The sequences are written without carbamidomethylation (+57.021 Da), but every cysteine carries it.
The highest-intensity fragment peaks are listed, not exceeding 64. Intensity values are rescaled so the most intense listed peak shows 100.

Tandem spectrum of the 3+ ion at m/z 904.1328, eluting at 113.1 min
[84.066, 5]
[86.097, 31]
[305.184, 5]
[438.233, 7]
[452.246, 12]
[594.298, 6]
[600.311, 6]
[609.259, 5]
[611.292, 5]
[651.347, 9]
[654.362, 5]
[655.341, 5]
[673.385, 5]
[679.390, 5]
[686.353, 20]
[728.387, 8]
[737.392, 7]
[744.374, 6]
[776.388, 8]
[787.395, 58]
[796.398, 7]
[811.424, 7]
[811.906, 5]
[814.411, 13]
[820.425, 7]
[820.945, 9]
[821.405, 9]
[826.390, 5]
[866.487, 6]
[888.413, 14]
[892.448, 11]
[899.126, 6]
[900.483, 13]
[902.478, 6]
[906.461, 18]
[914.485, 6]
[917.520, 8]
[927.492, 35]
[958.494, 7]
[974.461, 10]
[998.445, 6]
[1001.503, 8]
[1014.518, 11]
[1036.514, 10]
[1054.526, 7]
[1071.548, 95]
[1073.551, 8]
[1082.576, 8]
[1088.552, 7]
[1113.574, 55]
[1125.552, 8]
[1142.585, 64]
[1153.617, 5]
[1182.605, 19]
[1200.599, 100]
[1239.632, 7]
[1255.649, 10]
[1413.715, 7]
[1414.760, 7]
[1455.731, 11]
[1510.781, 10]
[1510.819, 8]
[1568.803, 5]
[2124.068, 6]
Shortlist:
* LLSEAHYLWSPGTLAGNLTSFFASK	0.70
* LLSEAHYLWSPGTIAGNLTSFFASK	0.30
The I/L forms fit the peaks equally well.
Measured neutral mass: 2709.377 Da
Peak labels for the first candidate: 305.18 is y3, 452.25 is y4, 686.35 is y6, 787.40 is y7, 900.48 is y8, 1014.52 is y9, 1071.55 is y10, 1142.59 is y11, 1255.65 is y12, 1413.72 is y14, 1510.78 is y15, 892.45 is y17^2+, 651.35 is b6, 814.41 is b7, 927.49 is b8, 1113.57 is b9, 1200.60 is b10, 1455.73 is b13, 1568.80 is b14, 820.43 is b15^2+, 1054.53 is y10-NH3, 1125.55 is y11-NH3, 796.40 is b7-H2O, 1182.61 is b10-H2O, 811.42 is b15-H2O^2+, 86.10 is imm(L/I)

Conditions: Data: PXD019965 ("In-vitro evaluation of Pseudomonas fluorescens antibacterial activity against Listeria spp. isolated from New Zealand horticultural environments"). The sample was sourced from Pseudomonas fluorescens. Pseudomonas fluorescens isolates from an apple packhouse that inhibit Listeria on solid media were profiled by whole-cell lysate proteomics to compare secretion system proteins, especially the type VI secretion system, among strains. Four strains were analysed. Recorded for this sample: material: cells; medium: BHI broth; time: 24 h growth; extract: whole-cell lysate, tryptic digest. Digested with trypsin. What were the spectra measured on? TripleTOF 6600.